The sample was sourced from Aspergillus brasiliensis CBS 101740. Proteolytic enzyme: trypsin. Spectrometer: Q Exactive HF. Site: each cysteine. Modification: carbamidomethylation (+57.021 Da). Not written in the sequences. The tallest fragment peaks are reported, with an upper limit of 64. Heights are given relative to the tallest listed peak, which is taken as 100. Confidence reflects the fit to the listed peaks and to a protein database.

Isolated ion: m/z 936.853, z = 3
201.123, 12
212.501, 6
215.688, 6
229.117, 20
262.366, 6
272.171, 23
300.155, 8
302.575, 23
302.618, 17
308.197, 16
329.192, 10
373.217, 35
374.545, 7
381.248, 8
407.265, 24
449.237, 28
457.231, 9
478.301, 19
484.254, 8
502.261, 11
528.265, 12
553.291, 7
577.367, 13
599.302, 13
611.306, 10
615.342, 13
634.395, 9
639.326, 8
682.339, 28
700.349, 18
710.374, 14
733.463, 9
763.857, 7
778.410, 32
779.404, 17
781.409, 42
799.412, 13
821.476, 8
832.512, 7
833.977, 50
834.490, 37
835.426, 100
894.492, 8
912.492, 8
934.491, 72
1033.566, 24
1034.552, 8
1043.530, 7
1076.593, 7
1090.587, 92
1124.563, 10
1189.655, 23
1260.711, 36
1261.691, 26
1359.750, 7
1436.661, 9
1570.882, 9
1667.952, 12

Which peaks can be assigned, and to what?
272.171: y2 | 373.217: y3 | 502.261: y4 | 615.342: y5 | 778.410: y6 | 835.426: y7 | 934.491: y8 | 1033.566: y9 | 1090.587: y10 | 1189.655: y11 | 1359.750: y13 | 833.977: y16++ | 229.117: b2 | 457.231: b4 | 528.265: b5 | 599.302: b6 | 700.349: b7 | 799.412: b8 | 912.492: b9 | 484.254: y4-H2O | 682.339: b7-H2O | 781.409: b8-H2O | 894.492: b9-H2O | 201.123: a2 | 300.155: int VEA | 308.197: int PPL | 381.248: int PLVA | 407.265: int PPLV | 478.301: int PPLVA | 577.367: int PPLVAV

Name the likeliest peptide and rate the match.
EVVEAATVIETPPLVAVGVVGYIETPR
Probability correct: 0.99

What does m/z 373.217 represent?
Ion: y3. m/z: 373.217. Corresponds to the last 3 residues (TPR), charge 1+.

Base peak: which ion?
m/z 835.426 = y7; the last 7 residues (GYIETPR), charge 1+.

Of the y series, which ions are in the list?
y2, y3, y4, y5, y6, y7, y8, y9, y10, y11, y13 and y16.

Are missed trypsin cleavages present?
No.